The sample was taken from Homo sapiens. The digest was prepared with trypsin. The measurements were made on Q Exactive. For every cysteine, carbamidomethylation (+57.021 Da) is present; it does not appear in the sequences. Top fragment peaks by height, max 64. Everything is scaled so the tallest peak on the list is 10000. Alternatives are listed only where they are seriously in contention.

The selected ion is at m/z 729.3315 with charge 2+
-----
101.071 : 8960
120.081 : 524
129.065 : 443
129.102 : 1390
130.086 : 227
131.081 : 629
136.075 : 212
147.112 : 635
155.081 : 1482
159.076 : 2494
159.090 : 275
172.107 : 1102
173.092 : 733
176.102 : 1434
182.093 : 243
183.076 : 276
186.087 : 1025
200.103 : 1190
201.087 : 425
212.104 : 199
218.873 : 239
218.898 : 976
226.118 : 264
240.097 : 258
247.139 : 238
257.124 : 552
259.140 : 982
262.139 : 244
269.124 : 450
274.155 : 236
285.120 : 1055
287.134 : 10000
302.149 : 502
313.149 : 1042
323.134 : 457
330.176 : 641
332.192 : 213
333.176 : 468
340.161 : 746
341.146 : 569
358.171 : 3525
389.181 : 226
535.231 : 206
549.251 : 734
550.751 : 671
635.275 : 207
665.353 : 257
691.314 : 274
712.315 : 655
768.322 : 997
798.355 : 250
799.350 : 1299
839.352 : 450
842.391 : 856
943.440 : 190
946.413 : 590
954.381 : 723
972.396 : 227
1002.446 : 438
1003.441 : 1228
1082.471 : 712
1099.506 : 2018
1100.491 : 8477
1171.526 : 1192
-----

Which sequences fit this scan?
TGQAPGFSYTDAN(deam)K
Confidence: 0.99

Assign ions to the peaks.
ion	m/z
y1	147.112
y2	262.139
y3	333.176
y5	549.251
y6	712.315
y7	799.350
y8	946.413
y9	1003.441
y10	1100.491
y10^2	550.751
y11	1171.526
b2	159.076
b3	287.134
b4	358.171
y1-H2O	129.102
y1-NH3	130.086
y10-H2O	1082.471
b3-H2O	269.124
b4-H2O	340.161
b4-NH3	341.146
a2	131.081
a3	259.140
a4	330.176
internal PG	155.081
internal QA-CO	172.107
internal GQ	186.087
internal QA	200.103
internal APG	226.118
internal GQA	257.124
internal PGF	302.149
internal PGFS	389.181
immonium Q	101.071
immonium F	120.081
immonium Y	136.075

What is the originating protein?
Cytochrome c (CYCS, P62894, Bos taurus), residues 41 to 54.

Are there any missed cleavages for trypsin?
Zero missed sites.

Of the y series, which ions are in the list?
y1, y2, y3, y5, y6, y7, y8, y9, y10 and y11.